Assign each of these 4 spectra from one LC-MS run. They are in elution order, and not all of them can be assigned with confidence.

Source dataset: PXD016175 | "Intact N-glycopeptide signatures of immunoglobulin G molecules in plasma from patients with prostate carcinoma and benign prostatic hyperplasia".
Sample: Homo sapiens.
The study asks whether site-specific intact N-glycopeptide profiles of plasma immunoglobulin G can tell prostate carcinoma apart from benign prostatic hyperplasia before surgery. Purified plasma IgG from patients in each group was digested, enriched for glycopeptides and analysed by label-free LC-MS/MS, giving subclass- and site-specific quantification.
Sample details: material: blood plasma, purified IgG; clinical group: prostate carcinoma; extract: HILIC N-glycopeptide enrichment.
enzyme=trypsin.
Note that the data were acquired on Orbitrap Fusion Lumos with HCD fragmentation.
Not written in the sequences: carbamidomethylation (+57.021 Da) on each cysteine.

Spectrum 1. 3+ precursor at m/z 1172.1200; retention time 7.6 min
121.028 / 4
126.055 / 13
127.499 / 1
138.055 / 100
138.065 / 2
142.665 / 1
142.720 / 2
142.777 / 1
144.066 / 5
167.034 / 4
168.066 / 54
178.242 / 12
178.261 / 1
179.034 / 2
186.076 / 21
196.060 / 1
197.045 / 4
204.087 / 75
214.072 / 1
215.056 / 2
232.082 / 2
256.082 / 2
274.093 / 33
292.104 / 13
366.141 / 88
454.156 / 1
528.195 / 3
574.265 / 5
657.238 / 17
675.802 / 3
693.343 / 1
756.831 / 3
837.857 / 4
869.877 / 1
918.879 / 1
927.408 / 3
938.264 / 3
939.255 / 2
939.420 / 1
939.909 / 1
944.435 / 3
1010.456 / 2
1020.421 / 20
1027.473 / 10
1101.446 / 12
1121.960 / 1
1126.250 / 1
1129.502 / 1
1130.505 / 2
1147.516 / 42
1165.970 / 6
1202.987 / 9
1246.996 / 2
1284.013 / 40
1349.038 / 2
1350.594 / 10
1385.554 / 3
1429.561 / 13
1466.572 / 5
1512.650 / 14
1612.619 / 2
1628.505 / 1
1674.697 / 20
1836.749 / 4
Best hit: not identified
Precursor neutral mass: 3513.338 Da

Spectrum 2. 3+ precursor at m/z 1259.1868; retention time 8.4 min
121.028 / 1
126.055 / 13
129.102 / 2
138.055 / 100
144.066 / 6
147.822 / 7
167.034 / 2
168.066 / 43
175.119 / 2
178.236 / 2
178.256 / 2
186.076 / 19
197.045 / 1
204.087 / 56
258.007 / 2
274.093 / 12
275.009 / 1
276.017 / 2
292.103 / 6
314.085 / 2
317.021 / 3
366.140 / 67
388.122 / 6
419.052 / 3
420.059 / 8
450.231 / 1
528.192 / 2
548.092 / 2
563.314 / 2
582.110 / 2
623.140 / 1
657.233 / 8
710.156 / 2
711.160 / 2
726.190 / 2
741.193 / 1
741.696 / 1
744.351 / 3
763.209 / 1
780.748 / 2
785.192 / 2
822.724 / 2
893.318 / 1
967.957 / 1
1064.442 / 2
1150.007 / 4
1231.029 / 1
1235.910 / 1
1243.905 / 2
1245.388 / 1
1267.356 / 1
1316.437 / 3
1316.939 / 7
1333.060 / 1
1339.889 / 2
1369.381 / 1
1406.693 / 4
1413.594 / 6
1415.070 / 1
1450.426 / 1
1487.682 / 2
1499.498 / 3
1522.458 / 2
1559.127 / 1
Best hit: no confident match
Precursor neutral mass: 3774.539 Da

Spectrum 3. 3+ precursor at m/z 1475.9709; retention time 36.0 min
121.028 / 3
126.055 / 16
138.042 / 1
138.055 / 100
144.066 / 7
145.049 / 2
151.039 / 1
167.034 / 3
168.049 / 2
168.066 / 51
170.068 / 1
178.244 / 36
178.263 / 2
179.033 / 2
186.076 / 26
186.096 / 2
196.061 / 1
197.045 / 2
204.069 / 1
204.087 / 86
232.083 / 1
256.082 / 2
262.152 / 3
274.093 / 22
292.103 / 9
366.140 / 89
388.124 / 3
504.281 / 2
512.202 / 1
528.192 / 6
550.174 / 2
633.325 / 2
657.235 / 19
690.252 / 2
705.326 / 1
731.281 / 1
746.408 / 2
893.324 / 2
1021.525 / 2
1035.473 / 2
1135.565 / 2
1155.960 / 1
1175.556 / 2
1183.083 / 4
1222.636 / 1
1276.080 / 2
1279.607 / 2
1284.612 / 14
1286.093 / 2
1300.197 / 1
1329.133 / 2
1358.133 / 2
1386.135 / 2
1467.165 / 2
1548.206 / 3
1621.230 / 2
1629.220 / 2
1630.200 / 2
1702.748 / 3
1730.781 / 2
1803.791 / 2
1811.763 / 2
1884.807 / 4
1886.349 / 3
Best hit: AALAAFNAQNN[+2059.7349]GSNFQLEEISR as its M+1 isotope, 90%
Calculated mass: 4423.8808 Da; Bonds covered: 7 of 21; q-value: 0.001; Protein: Alpha-2-HS-glycoprotein (AHSG, P02765); Location: 166-187; Precursor neutral mass: 4424.891 Da (M+1 peak)
Fragment ions:
- HexNAc fragment oxonium, 138.055
- HexNAc fragment oxonium, 144.066
- HexNAc-2H2O oxonium, 168.066
- HexNAc-H2O oxonium, 186.076
- HexNAc oxonium, 204.087
- y2, 262.152
- NeuAc-H2O oxonium, 274.093
- NeuAc oxonium, 292.103
- HexHexNAc oxonium, 366.140
- y4, 504.281
- HexHexNAcFuc oxonium, 512.202
- Hex2HexNAc oxonium, 528.192
- y5, 633.325
- HexHexNAcNeuAc oxonium, 657.235
- y6, 746.408
- y8, 1021.525
- y9, 1135.565
- Y0^2+, 1183.083
- y11, 1279.607
- Y1^2+, 1284.612
- Y2^2+, 1386.135
- Y3^2+, 1467.165
- Y4^2+, 1548.206
- Y5^2+, 1629.220
- y16-NH3, 1803.791

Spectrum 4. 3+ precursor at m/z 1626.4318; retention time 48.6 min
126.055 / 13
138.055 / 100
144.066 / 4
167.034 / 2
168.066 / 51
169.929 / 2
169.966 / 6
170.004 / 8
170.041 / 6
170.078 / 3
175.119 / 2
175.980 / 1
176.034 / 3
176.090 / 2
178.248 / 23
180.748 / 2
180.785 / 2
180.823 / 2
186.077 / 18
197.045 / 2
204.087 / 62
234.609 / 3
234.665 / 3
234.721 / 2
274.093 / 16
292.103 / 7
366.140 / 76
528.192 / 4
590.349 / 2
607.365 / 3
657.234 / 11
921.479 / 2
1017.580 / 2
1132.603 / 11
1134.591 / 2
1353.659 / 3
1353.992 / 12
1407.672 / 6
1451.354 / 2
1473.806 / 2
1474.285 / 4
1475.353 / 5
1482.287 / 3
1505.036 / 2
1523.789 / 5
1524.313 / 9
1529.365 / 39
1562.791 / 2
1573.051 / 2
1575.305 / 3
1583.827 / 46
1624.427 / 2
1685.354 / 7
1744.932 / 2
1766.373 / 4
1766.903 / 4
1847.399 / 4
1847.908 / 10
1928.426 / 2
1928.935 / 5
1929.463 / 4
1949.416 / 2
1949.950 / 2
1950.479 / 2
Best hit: LSLHRPALEDLLLGSEAN[+1913.6770]LTCTLTGLR, 90%
Calculated mass: 4876.2680 Da; Bonds covered: 5 of 26; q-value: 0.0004; Precursor neutral mass: 4876.274 Da
Fragment ions:
- HexNAc fragment oxonium, 138.055
- HexNAc fragment oxonium, 144.066
- HexNAc-2H2O oxonium, 168.066
- y1, 175.119
- HexNAc-H2O oxonium, 186.077
- HexNAc oxonium, 204.087
- NeuAc-H2O oxonium, 274.093
- NeuAc oxonium, 292.103
- HexHexNAc oxonium, 366.140
- Hex2HexNAc oxonium, 528.192
- b5, 607.365
- HexHexNAcNeuAc oxonium, 657.234
- y8, 921.479
- b9, 1017.580
- b10, 1132.603
- Y0^2+, 1482.287
- Y1^2+, 1583.827